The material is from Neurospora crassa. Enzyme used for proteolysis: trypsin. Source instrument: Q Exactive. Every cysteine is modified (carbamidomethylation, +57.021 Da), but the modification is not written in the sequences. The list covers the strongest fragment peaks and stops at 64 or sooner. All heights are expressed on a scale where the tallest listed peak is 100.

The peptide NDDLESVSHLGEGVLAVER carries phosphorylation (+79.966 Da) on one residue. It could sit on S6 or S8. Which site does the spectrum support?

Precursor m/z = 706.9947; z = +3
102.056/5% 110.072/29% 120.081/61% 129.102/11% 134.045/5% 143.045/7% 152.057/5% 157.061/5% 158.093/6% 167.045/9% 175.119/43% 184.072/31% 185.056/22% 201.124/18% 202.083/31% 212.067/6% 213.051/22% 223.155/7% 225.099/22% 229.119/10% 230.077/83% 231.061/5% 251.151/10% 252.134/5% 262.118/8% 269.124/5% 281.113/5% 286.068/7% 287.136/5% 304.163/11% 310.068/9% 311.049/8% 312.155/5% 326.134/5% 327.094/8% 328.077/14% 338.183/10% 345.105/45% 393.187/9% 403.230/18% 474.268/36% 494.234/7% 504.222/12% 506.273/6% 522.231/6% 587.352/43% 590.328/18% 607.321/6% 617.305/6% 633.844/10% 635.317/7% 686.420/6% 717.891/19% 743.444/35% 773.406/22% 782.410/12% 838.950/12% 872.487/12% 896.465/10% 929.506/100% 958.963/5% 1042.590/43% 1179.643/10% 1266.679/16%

Position of the modification: S6. Written out: NDDLES(ph)VSHLGEGVLAVER. S6 fits y12++ at 633.844 and y12+ at 1266.679; the alternative, S8, fails to.

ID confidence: 0.99
Ions assigned: 929.506 is y9+; 230.077 is b2+; 345.105 is b3+; 1042.590 is y10+; 587.352 is y5+; 175.119 is y1+; 474.268 is y4+; 743.444 is y7+; 202.083 is a2+; 110.072 is immonium H; 225.099 is internal SH; 213.051 is b2-NH3+; 717.891 is y14-H3PO4++; 590.328 is y11++; 403.230 is y3+; 201.124 is internal DL-CO; 1266.679 is y12+; 328.077 is b3-NH3+; 782.410 is y15-H3PO4++; 872.487 is y8+; 838.950 is y16-H3PO4++; 304.163 is y2+; 896.465 is y17-H3PO4++; 633.844 is y12++; 1179.643 is y11+; 251.151 is internal HL; 229.119 is internal DL; 338.183 is internal SHL; 327.094 is b3-H2O+; 223.155 is internal HL-CO; 158.093 is y1-NH3+; 212.067 is b2-H2O+; 686.420 is y6+; 102.056 is immonium E; 231.061 is internal DD; 287.136 is y2-NH3+